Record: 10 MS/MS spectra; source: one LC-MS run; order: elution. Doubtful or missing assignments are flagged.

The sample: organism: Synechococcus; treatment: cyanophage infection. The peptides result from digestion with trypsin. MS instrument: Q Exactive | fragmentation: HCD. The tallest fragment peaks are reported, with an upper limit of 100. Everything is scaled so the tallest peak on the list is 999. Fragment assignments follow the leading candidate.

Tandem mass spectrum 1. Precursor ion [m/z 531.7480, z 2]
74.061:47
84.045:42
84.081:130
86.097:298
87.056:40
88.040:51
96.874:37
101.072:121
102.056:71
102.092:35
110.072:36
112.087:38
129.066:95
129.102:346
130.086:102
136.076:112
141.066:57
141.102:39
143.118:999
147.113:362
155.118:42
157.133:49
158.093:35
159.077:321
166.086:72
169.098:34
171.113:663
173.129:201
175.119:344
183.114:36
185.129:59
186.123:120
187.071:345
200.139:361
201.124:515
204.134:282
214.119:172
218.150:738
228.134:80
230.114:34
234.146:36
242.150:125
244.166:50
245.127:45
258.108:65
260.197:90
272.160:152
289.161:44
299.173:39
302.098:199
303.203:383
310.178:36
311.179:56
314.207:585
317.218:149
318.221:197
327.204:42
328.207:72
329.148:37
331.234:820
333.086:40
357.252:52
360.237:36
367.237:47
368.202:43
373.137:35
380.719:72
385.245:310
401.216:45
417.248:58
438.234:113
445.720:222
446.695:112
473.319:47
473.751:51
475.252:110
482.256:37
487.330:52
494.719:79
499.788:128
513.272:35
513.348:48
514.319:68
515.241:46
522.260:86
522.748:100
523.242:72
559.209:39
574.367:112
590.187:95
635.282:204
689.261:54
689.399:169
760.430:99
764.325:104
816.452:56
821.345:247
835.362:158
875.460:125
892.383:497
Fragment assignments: 204.134: y1; 303.203: y2; 475.252: y4; 635.282: y5; 764.325: y6; 821.345: y7; 892.383: y8; 446.695: y8++; 171.113: b2; 242.150: b3; 299.173: b4; 186.123: y1-H2O; 143.118: a2; 522.748: precursor-H2O++; 228.134: internal-VAG; 258.108: internal-AGE; 333.086: internal-C[+57.0215]GD; 84.045: immonium E-H2O; 88.040: immonium D; 102.056: immonium E
Putative IDs:
1. AVAGEC[+57.0215]GDVK[+57.0215], speculative, 20%
2. AVAGEC[+57.0215]GD[+57.0215]VK, speculative, 15%
3. other, fair, 65%
The site of the modification is ambiguous.

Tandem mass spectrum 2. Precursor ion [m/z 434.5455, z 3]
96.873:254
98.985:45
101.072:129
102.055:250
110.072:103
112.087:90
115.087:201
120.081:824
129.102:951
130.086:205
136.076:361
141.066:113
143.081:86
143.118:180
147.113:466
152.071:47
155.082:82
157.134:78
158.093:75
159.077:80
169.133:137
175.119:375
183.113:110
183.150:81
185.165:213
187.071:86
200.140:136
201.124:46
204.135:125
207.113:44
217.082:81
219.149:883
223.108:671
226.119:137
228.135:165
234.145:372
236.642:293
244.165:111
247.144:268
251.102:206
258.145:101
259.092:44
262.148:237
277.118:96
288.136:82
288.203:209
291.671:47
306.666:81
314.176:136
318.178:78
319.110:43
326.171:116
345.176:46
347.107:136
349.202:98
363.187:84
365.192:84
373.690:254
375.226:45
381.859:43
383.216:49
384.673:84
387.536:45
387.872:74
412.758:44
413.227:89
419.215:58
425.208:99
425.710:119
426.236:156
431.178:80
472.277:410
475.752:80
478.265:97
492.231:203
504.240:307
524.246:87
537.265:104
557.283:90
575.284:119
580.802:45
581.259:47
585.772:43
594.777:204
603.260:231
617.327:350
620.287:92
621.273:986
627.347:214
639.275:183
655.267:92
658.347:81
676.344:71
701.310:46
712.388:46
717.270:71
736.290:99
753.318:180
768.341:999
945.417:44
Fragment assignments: 147.113: y1; 375.226: y3; 472.277: y4; 236.642: y4++; 658.347: y6; 945.417: y9; 537.265: y10++; 594.777: y11++; 701.310: b7; 129.102: y1-H2O; 130.086: y1-NH3; 585.772: y11-H2O++; 201.124: a2; 102.055: immonium E
Putative IDs:
1. LDKN[+0.9840]GDGEPIDK, good, 85%
2. other, speculative, 15%
Modified residues: deamidation on N4; Precursor error: -0.0 ppm; Bonds covered: 8 of 11; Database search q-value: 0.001; Residues whose order the peaks leave open: N4-D6, I10-D11

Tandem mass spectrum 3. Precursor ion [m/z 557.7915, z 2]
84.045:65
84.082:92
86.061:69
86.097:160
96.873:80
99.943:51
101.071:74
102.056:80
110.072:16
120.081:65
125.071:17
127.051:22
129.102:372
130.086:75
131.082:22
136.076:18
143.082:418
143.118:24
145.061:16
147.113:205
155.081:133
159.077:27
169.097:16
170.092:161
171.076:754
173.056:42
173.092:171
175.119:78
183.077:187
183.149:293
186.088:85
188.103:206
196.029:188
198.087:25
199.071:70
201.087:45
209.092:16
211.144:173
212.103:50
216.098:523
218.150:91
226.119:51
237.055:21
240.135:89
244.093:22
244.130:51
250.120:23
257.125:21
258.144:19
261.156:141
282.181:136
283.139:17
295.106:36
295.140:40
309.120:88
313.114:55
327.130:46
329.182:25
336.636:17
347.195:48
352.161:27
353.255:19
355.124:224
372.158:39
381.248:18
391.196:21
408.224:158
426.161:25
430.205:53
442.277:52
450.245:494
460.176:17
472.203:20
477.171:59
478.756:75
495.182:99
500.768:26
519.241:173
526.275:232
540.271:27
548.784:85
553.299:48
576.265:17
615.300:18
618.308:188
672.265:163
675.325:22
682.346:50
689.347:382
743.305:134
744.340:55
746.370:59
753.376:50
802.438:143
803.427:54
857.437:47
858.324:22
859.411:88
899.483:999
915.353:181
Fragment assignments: no assignments
Putative IDs: no peptide assigned

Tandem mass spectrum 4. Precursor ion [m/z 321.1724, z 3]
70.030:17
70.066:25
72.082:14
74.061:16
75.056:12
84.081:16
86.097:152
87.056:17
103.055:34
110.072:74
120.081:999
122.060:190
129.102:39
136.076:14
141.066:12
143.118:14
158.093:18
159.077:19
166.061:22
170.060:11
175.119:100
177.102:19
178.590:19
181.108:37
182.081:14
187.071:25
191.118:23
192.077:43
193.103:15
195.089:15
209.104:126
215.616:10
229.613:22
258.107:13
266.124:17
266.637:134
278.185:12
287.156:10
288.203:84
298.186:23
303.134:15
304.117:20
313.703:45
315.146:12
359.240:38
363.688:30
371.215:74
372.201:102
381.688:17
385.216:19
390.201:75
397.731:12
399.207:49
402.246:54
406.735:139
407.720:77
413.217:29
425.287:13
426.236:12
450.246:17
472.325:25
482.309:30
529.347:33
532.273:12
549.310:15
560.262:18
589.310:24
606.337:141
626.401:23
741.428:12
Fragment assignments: 175.119: y1; 288.203: y2; 402.246: y3; 549.310: y4; 606.337: y5; 372.201: y6++; 407.720: y7++; 178.590: b3++; 560.262: b5; 158.093: y1-NH3; 385.216: y3-NH3; 589.310: y5-NH3; 363.688: y6-NH3++; 399.207: y7-NH3++; 191.118: a2; 181.108: internal-AH-CO; 195.089: internal-HG; 209.104: internal-AH; 266.124: internal-AHG; 86.097: immonium L/I; 87.056: immonium N; 110.072: immonium H; 120.081: immonium F
Putative IDs:
1. FAHGFNIR, firm, 99%
Modified residues: none; Precursor error: +2.5 ppm; Bonds covered: 7 of 7; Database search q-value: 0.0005; Residues whose order the peaks leave open: none

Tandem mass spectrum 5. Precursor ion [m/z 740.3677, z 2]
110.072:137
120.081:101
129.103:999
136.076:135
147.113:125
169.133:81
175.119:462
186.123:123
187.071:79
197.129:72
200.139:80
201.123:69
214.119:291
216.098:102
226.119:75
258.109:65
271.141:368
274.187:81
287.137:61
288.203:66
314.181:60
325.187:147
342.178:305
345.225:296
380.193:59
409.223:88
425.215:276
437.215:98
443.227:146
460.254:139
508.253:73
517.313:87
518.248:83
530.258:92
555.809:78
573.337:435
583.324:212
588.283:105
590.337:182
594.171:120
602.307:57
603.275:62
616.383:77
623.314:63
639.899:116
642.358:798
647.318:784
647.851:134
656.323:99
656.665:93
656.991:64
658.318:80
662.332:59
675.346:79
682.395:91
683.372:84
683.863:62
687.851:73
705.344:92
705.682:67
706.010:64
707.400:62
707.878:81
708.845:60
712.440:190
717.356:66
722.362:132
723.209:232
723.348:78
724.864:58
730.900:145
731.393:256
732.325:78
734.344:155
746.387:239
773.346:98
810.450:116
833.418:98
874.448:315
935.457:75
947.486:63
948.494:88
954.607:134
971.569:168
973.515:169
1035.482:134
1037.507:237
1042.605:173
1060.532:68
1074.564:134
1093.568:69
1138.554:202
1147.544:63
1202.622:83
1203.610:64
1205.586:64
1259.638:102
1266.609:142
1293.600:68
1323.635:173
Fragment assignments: 175.119: y1; 274.187: y2; 647.318: y5; 746.387: y6; 874.448: y7; 1037.507: y8; 1138.554: y9; 1266.609: y11; 1323.635: y12; 214.119: b2; 271.141: b3; 342.178: b4; 443.227: b5; 734.344: b7; 833.418: b8; 583.324: y5-CH4SO; 810.450: y7-CH4SO; 973.515: y8-CH4SO; 1074.564: y9-CH4SO; 1202.622: y11-CH4SO; 1259.638: y12-CH4SO; 425.215: b5-H2O; 588.283: b6-H2O; 129.103: a1; 186.123: a2; 314.181: a4; 287.137: internal-GGAT; 325.187: internal-QVP; 136.076: immonium Y
Putative IDs:
1. [+57.0215]-VGGATYQVPM[+15.9949]EVR, fair, 70%
2. other, speculative, 30%

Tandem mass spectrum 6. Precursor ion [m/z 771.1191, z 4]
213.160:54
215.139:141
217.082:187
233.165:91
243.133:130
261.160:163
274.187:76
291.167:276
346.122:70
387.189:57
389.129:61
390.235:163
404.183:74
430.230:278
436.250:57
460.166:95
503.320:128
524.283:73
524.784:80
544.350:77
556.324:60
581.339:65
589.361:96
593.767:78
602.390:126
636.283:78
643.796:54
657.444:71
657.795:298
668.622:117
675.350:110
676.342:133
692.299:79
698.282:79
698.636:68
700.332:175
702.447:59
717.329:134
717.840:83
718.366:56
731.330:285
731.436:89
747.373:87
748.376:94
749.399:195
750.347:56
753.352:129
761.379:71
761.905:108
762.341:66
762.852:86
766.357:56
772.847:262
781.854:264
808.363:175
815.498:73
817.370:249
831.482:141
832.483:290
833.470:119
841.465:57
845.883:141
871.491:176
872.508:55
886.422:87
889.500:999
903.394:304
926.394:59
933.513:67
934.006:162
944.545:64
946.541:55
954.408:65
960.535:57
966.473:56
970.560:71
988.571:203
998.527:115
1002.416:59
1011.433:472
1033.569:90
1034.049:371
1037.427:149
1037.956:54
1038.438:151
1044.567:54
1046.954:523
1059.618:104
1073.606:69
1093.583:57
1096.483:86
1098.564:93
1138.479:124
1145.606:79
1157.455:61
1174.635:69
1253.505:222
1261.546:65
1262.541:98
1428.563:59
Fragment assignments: 291.167: y3; 390.235: y4; 503.320: y5; 602.390: y6; 731.436: y7; 832.483: y8; 889.500: y9; 988.571: y10; 1059.618: y11; 1174.635: y12; 886.422: b7; 593.767: b10++; 657.795: b11++; 731.330: b12++; 781.854: b13++; 817.370: b14++; 845.883: b15++; 903.394: b16++; 636.283: b17+++; 1011.433: b18++; 1046.954: b19++; 1096.483: b20++; 871.491: y9-H2O; 436.250: y9-H2O++; 970.560: y10-H2O; 772.847: b13-H2O++; 808.363: b14-H2O++; 1037.956: b19-H2O++; 1038.438: b19-NH3++; 213.160: internal-VL; 217.082: internal-DT; 387.189: internal-TDAV; 389.129: internal-GDTD
Putative IDs:
1. RSFEQTHGENQFTAGDTDAVGTEVLVSGK with an M+1 precursor, firm, 99%
Modified residues: none; Bonds covered: 18 of 28; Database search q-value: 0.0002; Residues whose order the peaks leave open: R1-H7, G8-N10, S27-K29

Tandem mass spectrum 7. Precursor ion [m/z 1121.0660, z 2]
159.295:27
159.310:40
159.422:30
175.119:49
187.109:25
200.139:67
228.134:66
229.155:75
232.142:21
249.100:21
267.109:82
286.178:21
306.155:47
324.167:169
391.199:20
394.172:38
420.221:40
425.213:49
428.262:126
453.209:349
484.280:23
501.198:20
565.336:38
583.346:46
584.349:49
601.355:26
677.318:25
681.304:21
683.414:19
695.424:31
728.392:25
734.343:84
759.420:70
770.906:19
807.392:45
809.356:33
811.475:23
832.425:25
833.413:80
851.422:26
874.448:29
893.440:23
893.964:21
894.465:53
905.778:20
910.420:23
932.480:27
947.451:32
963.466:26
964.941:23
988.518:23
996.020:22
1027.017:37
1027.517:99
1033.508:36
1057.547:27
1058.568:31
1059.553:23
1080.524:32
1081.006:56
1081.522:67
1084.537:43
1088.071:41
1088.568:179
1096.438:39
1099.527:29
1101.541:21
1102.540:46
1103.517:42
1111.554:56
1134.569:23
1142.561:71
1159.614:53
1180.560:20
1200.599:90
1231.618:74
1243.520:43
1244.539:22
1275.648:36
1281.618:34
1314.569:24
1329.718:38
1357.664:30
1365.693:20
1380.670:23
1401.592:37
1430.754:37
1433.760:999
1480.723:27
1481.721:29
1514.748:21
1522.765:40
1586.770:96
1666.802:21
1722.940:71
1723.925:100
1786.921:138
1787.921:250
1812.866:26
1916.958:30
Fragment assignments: 175.119: y1; 232.142: y2; 428.262: y4; 759.420: y7; 874.448: y8; 1058.568: y10; 1159.614: y11; 1329.718: y13; 1430.754: y14; 1786.921: y17; 893.964: y17++; 1027.017: y19++; 187.109: b2; 324.167: b3; 453.209: b4; 681.304: b6; 809.356: b7; 910.420: b8; 1080.524: b10; 1365.693: b13; 1480.723: b14; 695.424: y7-CH4SO; 770.906: y15-H2O++; 306.155: b3-H2O; 425.213: a4; 1088.071: precursor-CH4SO++; 1111.554: precursor-NH3++; 286.178: internal-ITA; 894.465: y17++ isotope; 1027.517: y19++ isotope; 1081.522: b10 isotope; 1088.568: precursor-CH4SO++ isotope; 1481.721: b14 isotope; 1787.921: y17 isotope
Putative IDs:
1. SVHEPMQTGITAIDAM[+15.9949]IPVGR with an M+2 precursor, firm, 99%
Modified residues: oxidation on M16; Bonds covered: 13 of 20; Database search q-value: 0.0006; Residues whose order the peaks leave open: S1-V2, P5-M6, G9-I10, A12-I13, A15-I17, P18-V19

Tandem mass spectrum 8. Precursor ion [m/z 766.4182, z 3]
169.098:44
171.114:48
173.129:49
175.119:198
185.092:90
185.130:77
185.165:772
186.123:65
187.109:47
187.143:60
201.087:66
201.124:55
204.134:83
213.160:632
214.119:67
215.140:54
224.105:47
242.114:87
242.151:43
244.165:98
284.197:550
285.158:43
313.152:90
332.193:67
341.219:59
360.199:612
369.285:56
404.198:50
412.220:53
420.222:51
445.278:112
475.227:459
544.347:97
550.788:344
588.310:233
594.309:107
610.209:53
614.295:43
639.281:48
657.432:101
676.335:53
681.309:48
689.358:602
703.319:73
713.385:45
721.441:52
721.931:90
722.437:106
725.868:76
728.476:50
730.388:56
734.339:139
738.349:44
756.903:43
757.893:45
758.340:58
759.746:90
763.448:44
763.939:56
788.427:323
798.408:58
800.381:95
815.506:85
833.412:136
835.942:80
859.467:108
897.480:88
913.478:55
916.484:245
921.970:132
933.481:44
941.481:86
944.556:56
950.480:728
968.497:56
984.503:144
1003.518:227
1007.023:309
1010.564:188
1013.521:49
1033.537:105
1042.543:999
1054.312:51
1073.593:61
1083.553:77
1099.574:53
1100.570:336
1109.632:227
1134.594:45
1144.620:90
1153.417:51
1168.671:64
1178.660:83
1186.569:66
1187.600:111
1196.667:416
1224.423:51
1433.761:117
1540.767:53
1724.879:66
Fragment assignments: 175.119: y1; 360.199: y3; 475.227: y4; 588.310: y5; 689.358: y6; 788.427: y7; 859.467: y8; 916.484: y9; 1003.518: y10; 1100.570: y11; 550.788: y11++; 1187.600: y12; 594.309: y12++; 757.893: y15++; 835.942: y16++; 921.970: y18++; 950.480: y19++; 1007.023: y20++; 1042.543: y21++; 213.160: b2; 284.197: b3; 1010.564: b10; 1109.632: b11; 1196.667: b12; 1083.553: y11-NH3; 941.481: y19-H2O++; 1033.537: y21-H2O++; 1178.660: b12-H2O; 185.165: a2; 1168.671: a12; 169.098: internal-VS-H2O; 171.114: internal-IG; 173.129: internal-VT-CO; 185.092: internal-SP; 185.130: internal-IA; 187.109: internal-VS; 187.143: internal-TL-CO; 201.124: internal-VT; 215.140: internal-TL; 224.105: internal-PSG-H2O; 242.114: internal-PSG; 242.151: internal-AIG; 313.152: internal-PSGA; 412.220: internal-PSGAV
Putative IDs:
1. VIAIGGDRVEVSPSGAVTLN[+0.9840]GQR with an M+1 precursor, fair, 75%
2. other, speculative, 25%

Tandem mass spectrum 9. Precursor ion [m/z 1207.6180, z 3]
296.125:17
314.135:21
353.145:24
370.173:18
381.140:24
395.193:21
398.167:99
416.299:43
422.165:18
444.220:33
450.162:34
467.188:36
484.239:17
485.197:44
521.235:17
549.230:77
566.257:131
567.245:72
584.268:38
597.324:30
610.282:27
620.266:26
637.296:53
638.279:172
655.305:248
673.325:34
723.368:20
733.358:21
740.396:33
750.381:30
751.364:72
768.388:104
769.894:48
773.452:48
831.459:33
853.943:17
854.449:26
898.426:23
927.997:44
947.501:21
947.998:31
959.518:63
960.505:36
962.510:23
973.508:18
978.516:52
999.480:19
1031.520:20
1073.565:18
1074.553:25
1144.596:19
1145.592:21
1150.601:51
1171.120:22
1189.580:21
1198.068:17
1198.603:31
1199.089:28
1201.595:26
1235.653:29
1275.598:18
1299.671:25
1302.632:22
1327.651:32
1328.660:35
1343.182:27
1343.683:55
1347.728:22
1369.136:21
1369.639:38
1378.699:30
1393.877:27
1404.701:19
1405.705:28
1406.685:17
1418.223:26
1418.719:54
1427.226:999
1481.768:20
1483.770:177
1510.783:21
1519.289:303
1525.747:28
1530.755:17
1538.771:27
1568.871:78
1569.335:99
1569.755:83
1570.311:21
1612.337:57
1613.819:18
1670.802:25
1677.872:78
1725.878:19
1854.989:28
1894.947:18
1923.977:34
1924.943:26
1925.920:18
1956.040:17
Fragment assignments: 416.299: y3; 773.452: y6; 959.518: y8; 1074.553: y9; 1530.755: y13; 1854.989: y16; 927.997: y16++; 1956.040: y17; 978.516: y17++; 1171.120: y21++; 1299.671: y23++; 1343.182: y24++; 1378.699: y25++; 1427.226: y26++; 1483.770: y27++; 1519.289: y28++; 1612.337: y30++; 398.167: b4; 485.197: b5; 584.268: b6; 655.305: b7; 768.388: b8; 1418.223: y26-H2O++; 1418.719: y26-NH3++; 1510.783: y28-NH3++; 467.188: b5-H2O; 566.257: b6-H2O; 637.296: b7-H2O; 750.381: b8-H2O; 370.173: a4; 740.396: a8; 1343.683: y24++ isotope
Putative IDs:
1. GGPE[+57.0215]SVALPASEQSQAVTPVKVEEVDADLEDLKR, speculative, 30%
2. [+57.0215]-GGPESVALPASEQSQAVTPVKVEEVDADLEDLKR, speculative, 20%
3. other, tentative, 50%
The site of the modification is ambiguous.

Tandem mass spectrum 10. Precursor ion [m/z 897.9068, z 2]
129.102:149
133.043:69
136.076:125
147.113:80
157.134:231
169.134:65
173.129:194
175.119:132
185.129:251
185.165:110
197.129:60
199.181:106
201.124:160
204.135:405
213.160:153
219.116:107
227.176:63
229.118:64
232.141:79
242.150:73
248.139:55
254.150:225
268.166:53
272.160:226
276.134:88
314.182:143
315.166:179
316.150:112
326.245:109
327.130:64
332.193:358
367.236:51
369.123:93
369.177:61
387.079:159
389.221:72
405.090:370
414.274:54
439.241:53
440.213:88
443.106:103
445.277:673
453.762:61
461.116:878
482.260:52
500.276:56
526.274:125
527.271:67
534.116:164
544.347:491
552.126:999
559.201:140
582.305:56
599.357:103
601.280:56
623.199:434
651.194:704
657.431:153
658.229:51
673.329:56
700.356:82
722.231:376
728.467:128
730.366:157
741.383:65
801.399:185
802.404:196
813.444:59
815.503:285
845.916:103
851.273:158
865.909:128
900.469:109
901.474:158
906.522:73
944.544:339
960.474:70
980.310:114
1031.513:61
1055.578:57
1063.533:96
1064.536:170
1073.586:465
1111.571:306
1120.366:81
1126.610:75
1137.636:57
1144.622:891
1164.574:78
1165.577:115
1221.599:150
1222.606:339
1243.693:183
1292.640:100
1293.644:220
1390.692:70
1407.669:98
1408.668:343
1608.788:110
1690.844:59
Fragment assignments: 147.113: y1; 204.135: y2; 332.193: y3; 445.277: y4; 544.347: y5; 657.431: y6; 728.467: y7; 815.503: y8; 944.544: y9; 1073.586: y10; 1144.622: y11; 1243.693: y12; 405.090: b3; 552.126: b4; 651.194: b5; 722.231: b6; 851.273: b7; 980.310: b8; 129.102: y1-H2O; 314.182: y3-H2O; 315.166: y3-NH3; 1055.578: y10-H2O; 1126.610: y11-H2O; 387.079: b3-H2O; 534.116: b4-H2O; 658.229: b6-CH4SO; 1120.366: b10-H2O; 623.199: a5; 865.909: precursor-CH4SO++; 157.134: internal-AI-CO; 185.129: internal-AI; 185.165: internal-IV-CO; 213.160: internal-IV; 242.150: internal-LQ; 254.150: internal-SAI-H2O; 272.160: internal-SAI; 326.245: internal-IVL; 133.043: immonium C(cam)
Putative IDs:
1. C[+39.9949]TC[+57.0215]M[+15.9949]VAEESAIVLQGK, fair, 75%
2. other, speculative, 25%